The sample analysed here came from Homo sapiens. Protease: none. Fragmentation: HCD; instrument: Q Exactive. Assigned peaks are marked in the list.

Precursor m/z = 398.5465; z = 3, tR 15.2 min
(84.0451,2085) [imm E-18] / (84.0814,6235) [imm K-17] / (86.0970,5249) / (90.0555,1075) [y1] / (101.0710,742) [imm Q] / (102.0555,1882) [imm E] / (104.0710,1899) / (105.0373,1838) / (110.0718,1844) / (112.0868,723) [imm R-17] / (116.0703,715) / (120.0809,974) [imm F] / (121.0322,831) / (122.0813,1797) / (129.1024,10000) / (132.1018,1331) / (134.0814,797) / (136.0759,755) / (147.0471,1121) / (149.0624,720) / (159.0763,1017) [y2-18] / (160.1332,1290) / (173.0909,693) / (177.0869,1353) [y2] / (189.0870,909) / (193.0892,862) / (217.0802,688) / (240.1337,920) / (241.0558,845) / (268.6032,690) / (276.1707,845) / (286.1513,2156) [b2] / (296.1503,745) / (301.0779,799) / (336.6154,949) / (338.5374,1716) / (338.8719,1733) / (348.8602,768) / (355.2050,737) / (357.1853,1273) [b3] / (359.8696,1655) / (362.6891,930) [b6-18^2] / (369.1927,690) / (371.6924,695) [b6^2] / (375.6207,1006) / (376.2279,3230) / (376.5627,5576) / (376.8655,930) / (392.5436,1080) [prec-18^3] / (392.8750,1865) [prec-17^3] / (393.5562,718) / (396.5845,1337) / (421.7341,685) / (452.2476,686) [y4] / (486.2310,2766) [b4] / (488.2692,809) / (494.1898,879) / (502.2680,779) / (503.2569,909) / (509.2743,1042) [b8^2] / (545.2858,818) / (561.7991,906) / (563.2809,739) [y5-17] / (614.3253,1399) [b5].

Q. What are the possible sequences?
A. REAEKQFKSA 99%

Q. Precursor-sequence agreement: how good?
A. Theoretical m/z 398.5473; mass error -2.0 ppm.